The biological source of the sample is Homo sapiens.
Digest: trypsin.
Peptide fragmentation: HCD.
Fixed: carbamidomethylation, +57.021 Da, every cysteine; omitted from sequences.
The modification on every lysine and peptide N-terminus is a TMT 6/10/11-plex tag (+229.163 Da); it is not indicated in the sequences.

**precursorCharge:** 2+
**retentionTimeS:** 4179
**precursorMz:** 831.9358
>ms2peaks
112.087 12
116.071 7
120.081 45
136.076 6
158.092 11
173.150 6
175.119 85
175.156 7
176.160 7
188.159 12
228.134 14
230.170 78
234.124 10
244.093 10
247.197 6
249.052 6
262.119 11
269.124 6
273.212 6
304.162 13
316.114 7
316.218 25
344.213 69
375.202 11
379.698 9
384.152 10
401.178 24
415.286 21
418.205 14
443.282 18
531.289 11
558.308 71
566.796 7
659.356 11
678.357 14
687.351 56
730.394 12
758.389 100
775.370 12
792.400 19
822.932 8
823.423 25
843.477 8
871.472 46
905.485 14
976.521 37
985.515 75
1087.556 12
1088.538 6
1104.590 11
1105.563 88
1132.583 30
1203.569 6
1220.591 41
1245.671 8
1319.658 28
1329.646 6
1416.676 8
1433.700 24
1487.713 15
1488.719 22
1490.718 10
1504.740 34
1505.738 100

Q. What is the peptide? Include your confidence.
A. NVDEAINFINER
Assignment confidence: 0.99

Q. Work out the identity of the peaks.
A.
| m/z | ion |
|---|---|
| 175.119 | y1 +R |
| 304.162 | y2 +E |
| 418.205 | y3 +N |
| 531.289 | y4 +I |
| 678.357 | y5 +F |
| 792.400 | y6 +N |
| 905.485 | y7 +I |
| 976.521 | y8 +A |
| 1105.563 | y9 +E |
| 1220.591 | y10 +D |
| 1319.658 | y11 +V |
| 344.213 | b1 +N |
| 443.282 | b2 +V |
| 558.308 | b3 +D |
| 687.351 | b4 +E |
| 758.389 | b5 +A |
| 871.472 | b6 +I |
| 985.515 | b7 +N |
| 1132.583 | b8 +F |
| 1245.671 | b9 +I |
| 158.092 | y1-NH3 |
| 401.178 | y3-NH3 |
| 775.370 | y6-NH3 |
| 1087.556 | y9-H2O |
| 1088.538 | y9-NH3 |
| 1203.569 | y10-NH3 |
| 316.218 | a1 |
| 415.286 | a2 |
| 659.356 | a4 |
| 730.394 | a5 |
| 843.477 | a6 |
| 1104.590 | a8 |
| 822.932 | prec-H2O++ |
| 823.423 | prec-NH3++ |
| 228.134 | internal-IN |
| 234.124 | internal-NF-CO |
| 244.093 | internal-NE |
| 262.119 | internal-NF |
| 316.114 | internal-DEA |
| 375.202 | internal-INF |
| 112.087 | immonium R-NH3 |
| 120.081 | immonium F |
| 230.170 | intact tag |

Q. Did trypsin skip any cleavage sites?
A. It has none.

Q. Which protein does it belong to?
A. Aldehyde dehydrogenase family 3 member A2 (ALDH3A2, P51648), residues 344 to 355.

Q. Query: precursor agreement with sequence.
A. Using the theoretical m/z of 831.9361, one obtains an error of -0.3 ppm.

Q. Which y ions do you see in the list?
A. y1, y2, y3, y4, y5, y6, y7, y8, y9, y10 and y11.